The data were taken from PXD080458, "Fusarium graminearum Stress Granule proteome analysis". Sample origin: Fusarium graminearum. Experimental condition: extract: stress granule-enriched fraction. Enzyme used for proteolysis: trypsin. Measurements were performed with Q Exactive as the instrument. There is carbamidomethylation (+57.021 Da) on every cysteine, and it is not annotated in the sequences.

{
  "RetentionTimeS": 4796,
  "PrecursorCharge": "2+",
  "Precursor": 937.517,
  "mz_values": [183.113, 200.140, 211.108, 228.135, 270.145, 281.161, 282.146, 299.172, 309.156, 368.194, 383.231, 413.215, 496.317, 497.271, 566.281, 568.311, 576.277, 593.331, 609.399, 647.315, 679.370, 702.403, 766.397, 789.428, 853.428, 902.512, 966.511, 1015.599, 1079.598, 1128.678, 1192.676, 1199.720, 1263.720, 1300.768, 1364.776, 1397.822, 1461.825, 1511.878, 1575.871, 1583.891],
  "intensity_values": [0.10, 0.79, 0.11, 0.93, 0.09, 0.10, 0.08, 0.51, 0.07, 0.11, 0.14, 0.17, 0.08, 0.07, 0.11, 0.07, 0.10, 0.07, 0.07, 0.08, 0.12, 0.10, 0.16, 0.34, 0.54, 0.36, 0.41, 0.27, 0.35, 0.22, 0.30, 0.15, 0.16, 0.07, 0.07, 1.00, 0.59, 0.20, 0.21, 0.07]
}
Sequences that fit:
- NLANPTALLLSSIMM(ox)LR, 60%
- NLANPTALLLSSIM(ox)MLR, 35%
The peaks do not settle the modification site.
Annotated peaks (best match): a2 at 200.140; b2-NH3 at 211.108; b2 at 228.135; internal PTA at 270.145; b3-H2O at 281.161; b3-NH3 at 282.146; b3 at 299.172; internal PTAL at 383.231; b4 at 413.215; internal PTALL at 496.317; y4 at 566.281; internal PTALLL at 609.399; y5 at 679.370; y6-CH4SO at 702.403; y6 at 766.397; y7-CH4SO at 789.428; y7 at 853.428; y8-CH4SO at 902.512; y8 at 966.511; y9-CH4SO at 1015.599; y9 at 1079.598; y10-CH4SO at 1128.678; y10 at 1192.676; y11-CH4SO at 1199.720; y11 at 1263.720; y12-CH4SO at 1300.768; y12 at 1364.776; y13-CH4SO at 1397.822; y13 at 1461.825; y14 at 1575.871